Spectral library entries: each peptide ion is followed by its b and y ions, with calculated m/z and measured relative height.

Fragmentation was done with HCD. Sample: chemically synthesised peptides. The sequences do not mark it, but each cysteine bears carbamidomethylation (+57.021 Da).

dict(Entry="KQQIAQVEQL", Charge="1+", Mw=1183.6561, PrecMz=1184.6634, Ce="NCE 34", moz=np.array([257.161,260.160,385.219,389.203,488.271,498.303,569.341,616.330,687.367,697.399,796.468,800.451,925.510,928.510,1053.569,1056.568]), I=np.array([320,140,610,90,50,780,820,80,50,830,1000,30,590,30,300,30]), annotation=["b2","y2","b3","y3","y4","b4","b5","y5","y6","b6","b7","y7","b8","y8","b9","y9"])

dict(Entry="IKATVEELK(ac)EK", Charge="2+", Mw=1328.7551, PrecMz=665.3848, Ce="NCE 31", moz=np.array([147.113,242.186,276.155,313.223,446.261,513.340,559.345,608.843,688.388,771.425,817.430,916.499,1017.546,1054.614,1088.583,1183.657,1216.678]), I=np.array([70,220,60,90,140,40,80,520,80,10,230,190,330,20,1000,10,40]), annotation=["y1","b2","y2","b3","y3","b5","y4","y10(2+)","y5","b7","y6","y7","y8","b9","y9","b10","y10"])

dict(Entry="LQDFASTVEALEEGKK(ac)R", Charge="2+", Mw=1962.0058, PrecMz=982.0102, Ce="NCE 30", moz=np.array([175.119,242.150,345.224,357.177,504.245,530.341,575.282,659.383,694.873,730.391,788.426,803.925,861.439,901.510,925.468,972.547,1101.590,1200.658,1301.706,1388.738,1459.775,1606.844,1721.870]), I=np.array([150,360,130,450,120,290,140,230,100,120,360,250,370,410,120,590,1000,480,410,880,420,90,260]), annotation=["y1","b2","y2","b3","b4","y4","b5","y5","y12(2+)","y13(2+)","y6","y14(2+)","y15(2+)","y7","y16(2+)","y8","y9","y10","y11","y12","y13","y14","y15"])

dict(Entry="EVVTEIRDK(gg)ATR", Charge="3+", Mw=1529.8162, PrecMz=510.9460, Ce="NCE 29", moz=np.array([175.119,229.118,429.234,430.738,487.281,551.802,589.342,602.326,651.860,701.394,704.369]), I=np.array([10,50,10,40,210,270,30,1000,690,20,10]), annotation=["y1","b2","b4","y6(2+)","y7(2+)","y8(2+)","y4","y9(2+)","y10(2+)","y11(2+)","y5"])

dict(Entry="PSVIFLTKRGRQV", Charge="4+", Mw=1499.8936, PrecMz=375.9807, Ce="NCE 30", moz=np.array([118.086,185.092,282.175,284.160,319.870,368.893,372.235,397.245,422.759,459.267,479.301,544.313,552.835,609.378]), I=np.array([60,150,20,430,10,20,70,250,930,30,1000,130,710,540]), annotation=["y1","b2","y7(3+)","b3","y8(3+)","y9(3+)","y6(2+)","b4","y7(2+)","y4","y8(2+)","b5","y9(2+)","y10(2+)"])

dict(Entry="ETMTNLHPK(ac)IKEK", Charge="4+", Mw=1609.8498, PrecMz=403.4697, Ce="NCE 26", moz=np.array([147.113,231.098,276.155,307.855,345.550,383.564,392.750,404.250,417.247,460.927,461.279,517.334,517.821,574.843,625.367,687.440,690.887,784.493,921.552]), I=np.array([80,10,40,10,10,110,570,40,330,130,360,30,280,580,1000,20,40,470,60]), annotation=["y1","b2","y2","y7(3+)","y8(3+)","y9(3+)","y6(2+)","y3","y10(3+)","y11(3+)","y7(2+)","y4","y8(2+)","y9(2+)","y10(2+)","y5","y11(2+)","y6","y7"])

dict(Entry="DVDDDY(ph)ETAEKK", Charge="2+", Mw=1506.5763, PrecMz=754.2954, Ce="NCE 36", moz=np.array([147.113,215.103,275.208,330.130,404.250,475.287,532.221,576.335,589.734,647.248,705.378,948.407,1063.434,1178.461,1293.488]), I=np.array([580,930,720,150,420,510,120,580,150,300,430,500,550,430,1000]), annotation=["y1","b2","y2","b3","y3","y4","y8(2+)","y5","y9(2+)","y10(2+)","y6","y7","y8","y9","y10"])

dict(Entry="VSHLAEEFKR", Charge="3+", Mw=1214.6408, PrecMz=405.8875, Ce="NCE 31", moz=np.array([175.119,187.108,225.645,290.166,303.214,319.169,324.167,354.687,390.206,437.251,446.748,450.282,508.288,515.277,521.272,558.793,579.325,637.330,708.367,766.373,779.405,892.489]), I=np.array([1000,171,719,61,488,12,268,110,463,98,537,561,110,671,49,610,415,73,366,24,805,573]), annotation=["y1","b2","y3(2+)","y4(2+)","y2","b6(2+)","b3","y5(2+)","y6(2+)","b4","y7(2+)","y3","b5","y8(2+)","b9(2+)","y9(2+)","y4","b6","y5","b7","y6","y7"])